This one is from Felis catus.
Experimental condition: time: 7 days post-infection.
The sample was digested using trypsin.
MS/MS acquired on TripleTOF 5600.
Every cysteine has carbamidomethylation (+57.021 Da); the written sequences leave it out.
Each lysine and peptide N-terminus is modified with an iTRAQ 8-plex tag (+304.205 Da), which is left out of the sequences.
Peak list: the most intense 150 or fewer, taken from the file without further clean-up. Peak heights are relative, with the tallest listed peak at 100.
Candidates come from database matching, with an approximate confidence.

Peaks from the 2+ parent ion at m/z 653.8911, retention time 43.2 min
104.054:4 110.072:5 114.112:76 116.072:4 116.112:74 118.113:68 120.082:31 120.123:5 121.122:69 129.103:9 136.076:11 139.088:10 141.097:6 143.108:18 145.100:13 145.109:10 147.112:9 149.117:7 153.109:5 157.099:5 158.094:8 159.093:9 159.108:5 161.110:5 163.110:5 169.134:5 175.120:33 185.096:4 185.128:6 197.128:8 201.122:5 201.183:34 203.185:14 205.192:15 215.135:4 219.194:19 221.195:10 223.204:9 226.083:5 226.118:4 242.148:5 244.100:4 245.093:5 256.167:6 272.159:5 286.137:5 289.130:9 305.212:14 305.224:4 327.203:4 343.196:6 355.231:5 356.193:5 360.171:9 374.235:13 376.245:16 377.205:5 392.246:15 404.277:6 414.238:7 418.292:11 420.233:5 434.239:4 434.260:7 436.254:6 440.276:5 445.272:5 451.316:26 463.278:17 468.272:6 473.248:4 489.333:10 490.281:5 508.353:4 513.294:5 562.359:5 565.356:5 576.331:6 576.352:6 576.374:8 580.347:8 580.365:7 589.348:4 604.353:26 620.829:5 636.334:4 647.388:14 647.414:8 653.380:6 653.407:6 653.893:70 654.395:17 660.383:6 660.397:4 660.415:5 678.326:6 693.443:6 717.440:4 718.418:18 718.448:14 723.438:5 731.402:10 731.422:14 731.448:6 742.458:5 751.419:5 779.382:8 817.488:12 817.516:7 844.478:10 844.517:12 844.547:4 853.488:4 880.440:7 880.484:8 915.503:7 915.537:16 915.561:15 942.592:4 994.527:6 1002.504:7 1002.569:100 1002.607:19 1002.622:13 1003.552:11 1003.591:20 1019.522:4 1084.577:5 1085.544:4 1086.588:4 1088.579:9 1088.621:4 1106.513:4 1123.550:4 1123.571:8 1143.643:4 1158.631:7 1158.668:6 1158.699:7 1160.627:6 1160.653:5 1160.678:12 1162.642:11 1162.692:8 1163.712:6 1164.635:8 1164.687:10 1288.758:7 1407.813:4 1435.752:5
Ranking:
* SALAAVLAMR, 99%
Intensity explained: 36% | Bond coverage: 8 of 9 | Measured neutral mass: 1305.768 Da
Explained peaks: 104.054 M immonium, 114.112 reporter, 116.112 reporter, 118.113 reporter, 121.122 reporter, 158.094 y1-NH3, 175.120 y1, 289.130 y2-NH3, 305.212 intact tag, 360.171 y3-NH3, 377.205 y3, 392.246 b1, 414.238 y8-NH3++, 445.272 b2-H2O, 463.278 b2, 473.248 y4-NH3, 490.281 y4, 576.374 b3, 589.348 y5, 647.414 b4, 653.893 parent++, 654.395 parent++ 13C, 660.383 y6, 718.448 b5, 731.422 y7, 817.516 b6, 844.517 y8, 915.537 y9